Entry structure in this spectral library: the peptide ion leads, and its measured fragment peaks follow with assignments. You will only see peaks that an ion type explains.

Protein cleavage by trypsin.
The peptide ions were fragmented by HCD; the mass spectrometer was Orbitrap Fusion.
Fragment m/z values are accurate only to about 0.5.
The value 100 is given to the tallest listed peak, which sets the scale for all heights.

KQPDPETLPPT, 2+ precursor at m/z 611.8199
314.18  100 "y3"
909.40  32 "b8"
217.16  29 "y2"
910.37  15 "b8 isotope"
240.13  12 "b2-NH3"
891.36  9 "b8-H2O"
296.17  6 "y3-H2O"
796.32  6 "b7"
257.13  5 "b2"
778.32  5 "b7-H2O"
469.22  5 "b4"
441.16  3 "a4"
538.26  3 "a5"
797.38  3 "b7 isotope"
354.41  3 "b3"
1006.51  2 "b9"
Conf.: 90%
Close rivals: KQPDEPTLPPT | 10%